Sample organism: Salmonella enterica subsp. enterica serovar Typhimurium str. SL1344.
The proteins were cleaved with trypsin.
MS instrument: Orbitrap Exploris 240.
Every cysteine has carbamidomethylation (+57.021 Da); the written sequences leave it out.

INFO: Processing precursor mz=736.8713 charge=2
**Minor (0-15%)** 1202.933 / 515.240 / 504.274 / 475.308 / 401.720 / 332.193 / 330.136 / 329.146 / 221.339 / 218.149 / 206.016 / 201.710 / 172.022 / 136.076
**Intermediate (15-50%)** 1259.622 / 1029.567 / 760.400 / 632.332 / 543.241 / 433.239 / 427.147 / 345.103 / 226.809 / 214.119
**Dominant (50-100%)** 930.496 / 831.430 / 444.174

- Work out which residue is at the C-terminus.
  Lysine, written K.

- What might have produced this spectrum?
  VNDDVVAQQATNAK
Reliability: 99%

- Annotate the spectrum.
  214.119 -> b2, 218.149 -> y2, 329.146 -> b3, 332.193 -> y3, 345.103 -> internal NDD, 427.147 -> b4-NH3, 433.239 -> y4, 444.174 -> b4, 504.274 -> y5, 543.241 -> b5, 632.332 -> y6, 760.400 -> y7, 831.430 -> y8, 930.496 -> y9, 1029.567 -> y10, 1259.622 -> y12

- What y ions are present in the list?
  y2, y3, y4, y5, y6, y7, y8, y9, y10 and y12.

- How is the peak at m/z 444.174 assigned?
  The ion b4 accounts for m/z 444.174: the first 4 residues (VNDD), charge 1+.